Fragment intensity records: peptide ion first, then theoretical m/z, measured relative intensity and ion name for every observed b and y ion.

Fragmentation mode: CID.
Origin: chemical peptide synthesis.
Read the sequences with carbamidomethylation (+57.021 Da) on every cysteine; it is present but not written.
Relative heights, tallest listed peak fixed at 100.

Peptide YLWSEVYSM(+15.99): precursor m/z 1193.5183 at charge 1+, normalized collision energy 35
416.1486 : 10 "y3"
463.2340 : 5 "b3"
515.2170 : 10 "y4"
550.2660 : 4 "b4"
644.2596 : 7 "y5"
679.3086 : 17 "b5"
731.2916 : 16 "y6"
778.3770 : 74 "b6"
917.3710 : 30 "y7"
941.4404 : 75 "b7"
1028.4724 : 100 "b8"
1030.4550 : 2 "y8"

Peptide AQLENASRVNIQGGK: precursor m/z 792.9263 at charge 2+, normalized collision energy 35
261.1557 : 29 "y3"
313.1870 : 8 "b3"
358.2085 : 1 "y7++"
389.2143 : 32 "y4"
436.2591 : 6 "y8++"
442.2296 : 11 "b4"
479.7751 : 4 "y9++"
485.2592 : 10 "b9++"
502.2984 : 26 "y5"
515.2936 : 8 "y10++"
542.2807 : 9 "b10++"
556.2725 : 5 "b5"
572.3151 : 35 "y11++"
616.3413 : 36 "y6"
627.3097 : 27 "b6"
636.8364 : 19 "y12++"
662.8521 : 9 "b12++"
691.3628 : 9 "b13++"
693.3784 : 100 "y13++"
714.3417 : 13 "b7"
715.4097 : 33 "y7"
719.8735 : 17 "b14++"
757.4077 : 51 "y14++"
870.4428 : 36 "b8"
871.5108 : 28 "y8"
958.5428 : 38 "y9"
969.5112 : 47 "b9"
1029.5800 : 28 "y10"
1083.5542 : 49 "b10"
1143.6229 : 46 "y11"
1196.6382 : 97 "b11"
1272.6655 : 25 "y12"
1324.6968 : 91 "b12"
1381.7183 : 24 "b13"
1385.7495 : 21 "y13"
1438.7397 : 27 "b14"

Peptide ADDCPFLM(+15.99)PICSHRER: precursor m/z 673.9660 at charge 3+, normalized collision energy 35
299.1644 : 1 "y4++"
302.0983 : 3 "b3"
304.1616 : 1 "y2"
422.6958 : 1 "y6++"
460.2627 : 1 "y3"
462.1289 : 7 "b4"
479.2378 : 1 "y7++"
527.7642 : 8 "y8++"
559.1817 : 9 "b5"
597.3216 : 2 "y4"
601.2819 : 10 "y9++"
657.8239 : 10 "y10++"
684.3536 : 1 "y5"
706.2501 : 1 "b6"
731.3581 : 6 "y11++"
779.8845 : 100 "y12++"
819.3342 : 1 "b7"
844.3842 : 1 "y6"
858.8682 : 1 "b14++"
859.8998 : 11 "y13++"
917.4133 : 11 "y14++"
957.4683 : 1 "y7"
966.3696 : 1 "b8"
974.9268 : 1 "y15++"
1054.5211 : 1 "y8"
1063.4224 : 1 "b9"
1176.5063 : 1 "b10"
1201.5565 : 2 "y9"
1560.6279 : 1 "b13"

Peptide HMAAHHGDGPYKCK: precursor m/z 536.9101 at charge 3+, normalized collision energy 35
269.1067 : 24 "b2"
307.1435 : 4 "y2"
340.1438 : 7 "b3"
343.1530 : 20 "b6++"
348.1809 : 6 "y5++"
371.6637 : 3 "b7++"
376.6916 : 27 "y6++"
411.1809 : 9 "b4"
429.1772 : 45 "b8++"
435.2384 : 2 "y3"
457.6879 : 18 "b9++"
462.7158 : 11 "y8++"
531.2453 : 100 "y9++"
548.2398 : 40 "b5"
598.3018 : 19 "y4"
635.2933 : 14 "y11++"
651.7935 : 36 "b12++"
670.8118 : 80 "y12++"
685.2987 : 9 "b6"
695.3545 : 9 "y5"
731.8088 : 25 "b13++"
736.3321 : 16 "y13++"
752.3760 : 38 "y6"
857.3471 : 10 "b8"
867.4029 : 4 "y7"
924.4244 : 9 "y8"
1198.5422 : 2 "y10"

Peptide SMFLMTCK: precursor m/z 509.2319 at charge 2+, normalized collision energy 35
147.1128 : 1 "y1"
219.0798 : 24 "b2"
270.1194 : 1 "y4++"
307.1435 : 4 "y2"
366.1482 : 18 "b3"
400.1957 : 19 "y6++"
408.1911 : 20 "y3"
465.7159 : 3 "y7++"
479.2323 : 17 "b4"
539.2316 : 31 "y4"
610.2728 : 8 "b5"
652.3157 : 32 "y5"
711.3204 : 2 "b6"
799.3841 : 100 "y6"
871.3511 : 2 "b7"
930.4246 : 1 "y7"

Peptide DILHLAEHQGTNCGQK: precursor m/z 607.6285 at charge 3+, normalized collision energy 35
229.1183 : 14 "b2"
240.1343 : 2 "b4++"
275.1714 : 2 "y2"
303.6368 : 1 "y5++"
332.1928 : 6 "y3"
332.1949 : 6 "b6++"
342.2024 : 5 "b3"
354.1607 : 2 "y6++"
446.7007 : 13 "y8++"
465.2456 : 28 "b8++"
479.2613 : 21 "b4"
492.2235 : 12 "y4"
515.2302 : 38 "y9++"
529.2749 : 76 "b9++"
557.7856 : 25 "b10++"
579.7515 : 50 "y10++"
592.3453 : 45 "b5"
615.2700 : 19 "y11++"
663.3824 : 22 "b6"
665.3309 : 6 "b12++"
671.8121 : 100 "y12++"
707.3141 : 12 "y6"
740.3415 : 88 "y13++"
745.3463 : 10 "b13++"
764.3356 : 79 "y7"
792.4250 : 23 "b7"
837.8863 : 28 "b15++"
853.4256 : 5 "y15++"
892.3942 : 21 "y8"
929.4839 : 30 "b8"
1029.4530 : 5 "y9"
1057.5425 : 2 "b9"
1114.5640 : 1 "b10"
1158.4956 : 1 "y10"
1215.6117 : 1 "b11"
1229.5327 : 4 "y11"
1329.6545 : 1 "b12"
1342.6168 : 1 "y12"

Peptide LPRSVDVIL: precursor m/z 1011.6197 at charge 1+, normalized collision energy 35
344.2544 : 1 "y3"
367.2452 : 2 "b3"
454.2773 : 2 "b4"
459.2813 : 1 "y4"
553.3456 : 2 "b5"
645.3818 : 1 "y6"
668.3726 : 100 "b6"
767.4410 : 15 "b7"
801.4828 : 19 "y7"
880.5251 : 16 "b8"
898.5356 : 21 "y8"

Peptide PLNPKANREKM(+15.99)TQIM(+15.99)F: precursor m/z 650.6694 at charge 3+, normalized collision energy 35
211.1441 : 8 "b2"
313.1216 : 14 "y2"
325.1870 : 21 "b3"
368.2110 : 1 "b7++"
422.2398 : 1 "b4"
426.2057 : 5 "y3"
446.2616 : 2 "b8++"
510.7829 : 6 "b9++"
550.3348 : 4 "b5"
554.2643 : 12 "y4"
574.8304 : 64 "b10++"
608.2966 : 23 "y9++"
621.3719 : 6 "b6"
655.3120 : 1 "y5"
665.3181 : 2 "y10++"
698.8719 : 16 "b12++"
700.8367 : 4 "y11++"
735.4148 : 1 "b7"
762.9012 : 29 "b13++"
764.8842 : 7 "y12++"
802.3474 : 3 "y6"
813.4105 : 100 "y13++"
819.4432 : 98 "b14++"
870.4320 : 71 "y14++"
891.5159 : 1 "b8"
892.9609 : 20 "b15++"
926.9741 : 12 "y15++"
930.4423 : 1 "y7"
1020.5585 : 1 "b9"
1059.4850 : 1 "y8"
1148.6534 : 1 "b10"
1215.5861 : 1 "y9"
1295.6888 : 1 "b11"
1396.7366 : 1 "b12"
1400.6661 : 1 "y11"

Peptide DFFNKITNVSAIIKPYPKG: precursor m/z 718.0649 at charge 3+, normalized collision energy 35
204.1343 : 1 "y2"
263.1026 : 12 "b2"
281.1552 : 1 "y5++"
301.1870 : 28 "y3"
345.2027 : 3 "y6++"
383.2001 : 4 "b6++"
401.7447 : 3 "y7++"
410.1711 : 8 "b3"
458.2867 : 16 "y8++"
464.2504 : 5 "y4"
490.7455 : 8 "b8++"
493.8053 : 16 "y9++"
524.2140 : 8 "b4"
537.3213 : 20 "y10++"
540.2797 : 24 "b9++"
561.3031 : 63 "y5"
583.7957 : 22 "b10++"
619.3142 : 22 "b11++"
652.3090 : 22 "b5"
675.8563 : 18 "b12++"
689.3981 : 74 "y6"
694.4008 : 49 "y13++"
732.3983 : 3 "b13++"
750.9429 : 49 "y14++"
765.3930 : 21 "b6"
796.4457 : 6 "b14++"
802.4822 : 100 "y7"
814.9904 : 36 "y15++"
844.9722 : 5 "b15++"
866.4407 : 16 "b7"
872.0118 : 46 "y16++"
915.5662 : 55 "y8"
926.5038 : 23 "b16++"
945.5460 : 42 "y17++"
975.0302 : 7 "b17++"
980.4836 : 39 "b8"
986.6033 : 38 "y9"
1073.6354 : 50 "y10"
1079.5520 : 19 "b9"
1166.5841 : 7 "b10"
1172.7037 : 4 "y11"
1237.6212 : 29 "b11"
1286.7467 : 1 "y12"
1350.7052 : 9 "b12"
1387.7944 : 1 "y13"
1463.7893 : 8 "b13"
1500.8784 : 1 "y14"
1591.8843 : 1 "b14"